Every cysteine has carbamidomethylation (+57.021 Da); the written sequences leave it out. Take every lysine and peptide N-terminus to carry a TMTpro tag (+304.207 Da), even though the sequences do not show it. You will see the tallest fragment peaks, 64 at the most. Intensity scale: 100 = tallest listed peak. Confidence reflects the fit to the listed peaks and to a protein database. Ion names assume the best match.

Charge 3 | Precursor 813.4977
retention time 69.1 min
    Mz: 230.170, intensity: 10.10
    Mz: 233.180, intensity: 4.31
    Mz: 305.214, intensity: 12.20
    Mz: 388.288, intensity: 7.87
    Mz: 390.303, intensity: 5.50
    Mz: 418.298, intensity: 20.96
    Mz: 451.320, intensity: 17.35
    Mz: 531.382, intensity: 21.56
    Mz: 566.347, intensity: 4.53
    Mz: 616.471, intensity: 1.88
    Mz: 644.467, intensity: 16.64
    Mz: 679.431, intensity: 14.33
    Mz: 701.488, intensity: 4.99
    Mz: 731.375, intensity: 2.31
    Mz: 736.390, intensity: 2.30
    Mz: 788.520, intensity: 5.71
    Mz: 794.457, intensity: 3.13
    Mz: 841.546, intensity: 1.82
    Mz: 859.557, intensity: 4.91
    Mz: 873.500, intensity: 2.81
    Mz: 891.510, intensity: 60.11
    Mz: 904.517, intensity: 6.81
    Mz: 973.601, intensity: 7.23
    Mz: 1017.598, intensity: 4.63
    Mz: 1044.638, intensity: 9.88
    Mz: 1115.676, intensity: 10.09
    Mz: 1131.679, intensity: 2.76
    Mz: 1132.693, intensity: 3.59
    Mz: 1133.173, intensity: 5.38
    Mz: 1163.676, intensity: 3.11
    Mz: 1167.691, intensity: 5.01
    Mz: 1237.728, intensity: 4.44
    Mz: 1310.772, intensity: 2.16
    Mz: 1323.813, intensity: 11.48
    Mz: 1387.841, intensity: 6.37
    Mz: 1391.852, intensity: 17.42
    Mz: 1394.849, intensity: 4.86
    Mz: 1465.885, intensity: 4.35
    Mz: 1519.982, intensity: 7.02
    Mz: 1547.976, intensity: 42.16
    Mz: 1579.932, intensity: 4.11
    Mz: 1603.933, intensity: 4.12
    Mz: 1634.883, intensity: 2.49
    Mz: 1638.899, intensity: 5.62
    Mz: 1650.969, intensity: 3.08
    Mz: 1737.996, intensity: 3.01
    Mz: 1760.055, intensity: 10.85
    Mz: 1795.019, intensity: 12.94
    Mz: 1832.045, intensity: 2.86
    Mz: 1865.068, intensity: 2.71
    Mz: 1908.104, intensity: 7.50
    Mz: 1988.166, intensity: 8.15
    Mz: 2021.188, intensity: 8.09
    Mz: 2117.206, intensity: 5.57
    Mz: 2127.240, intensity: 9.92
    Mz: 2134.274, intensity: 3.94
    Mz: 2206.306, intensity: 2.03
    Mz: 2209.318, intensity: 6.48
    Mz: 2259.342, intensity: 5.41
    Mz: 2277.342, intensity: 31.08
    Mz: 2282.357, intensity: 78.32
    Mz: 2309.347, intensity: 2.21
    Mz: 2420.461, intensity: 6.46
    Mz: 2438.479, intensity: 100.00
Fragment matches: 451.320 -> y1 +K, 566.347 -> y2 +D, 679.431 -> y3 +L, 794.457 -> y4 +D, 891.510 -> y5 +P, 1323.813 -> y6 +K, 1394.849 -> y7 +A, 1465.885 -> y8 +A, 1579.932 -> y9 +N, 1650.969 -> y10 +A, 1737.996 -> y11 +S, 1795.019 -> y12 +G, 1908.104 -> y13 +I, 2021.188 -> y14 +L, 418.298 -> b1 +L, 531.382 -> b2 +L, 644.467 -> b3 +I, 701.488 -> b4 +G, 788.520 -> b5 +S, 859.557 -> b6 +A, 973.601 -> b7 +N, 1044.638 -> b8 +A, 1115.676 -> b9 +A, 1547.976 -> b10 +K, 1760.055 -> b12 +PD, 1988.166 -> b14 +LD, 873.500 -> y5-H2O, 841.546 -> b6-H2O, 390.303 -> a1, 616.471 -> a3, 1519.982 -> a10, 2438.479 -> precursor, 305.214 -> intact tag
Proposed sequence: LLIGSANAAKPDLDK
Assignment confidence: 0.99
PTMs: only the fixed ones | Formula: C91[13C]21H191N21[15N]6O31 | Error: -0.5 ppm | Backbone bonds with an ion: 14 of 14 | Organism: Rattus norvegicus | Measured neutral mass: 2437.471 Da

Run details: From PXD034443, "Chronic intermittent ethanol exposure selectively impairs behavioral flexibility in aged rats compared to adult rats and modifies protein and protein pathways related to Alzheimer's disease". Derived from Rattus norvegicus. Recorded for this sample: material: hippocampus; time: young adult (8 weeks old at start); tmt mix: ethanol gavage and water gavage rats; fraction: 17. For digestion, trypsin was used. Instrument = Q Exactive HF.